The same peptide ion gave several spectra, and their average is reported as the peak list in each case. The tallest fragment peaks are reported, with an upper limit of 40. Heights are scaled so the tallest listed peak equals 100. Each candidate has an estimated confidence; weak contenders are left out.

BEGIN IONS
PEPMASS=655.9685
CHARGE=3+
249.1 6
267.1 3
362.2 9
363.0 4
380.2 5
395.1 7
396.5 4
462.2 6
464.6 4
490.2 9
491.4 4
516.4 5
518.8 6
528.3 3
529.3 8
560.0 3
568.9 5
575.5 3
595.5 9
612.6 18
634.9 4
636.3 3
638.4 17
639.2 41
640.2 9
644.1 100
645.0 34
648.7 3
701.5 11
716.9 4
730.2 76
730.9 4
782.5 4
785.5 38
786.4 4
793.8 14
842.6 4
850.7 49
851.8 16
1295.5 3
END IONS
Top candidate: EHLQGSEEEHHHGVGQR
Posterior probability: 0.90
Other candidates: -
Mods: none
Molecular formula: C80H120N30O29
Calculated mass: 1964.8837 Da
Fragment annotation: 249.1: b2-18; 267.1: b2; 362.2: b3-18; 380.2: b3; 464.6: y8^2; 490.2: b4-18; 491.4: b4-18+i; 516.4: y5; 636.3: y6-17; 701.5: y12^2; 716.9: b12-18^2; 730.2: y13^2; 793.8: y14^2; 850.7: y15^2; 1295.5: b11-18

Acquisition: Sample organism: Gallus gallus. Dissociation method: CID. Fragments were measured at unit resolution, so match them within 0.5 m/z.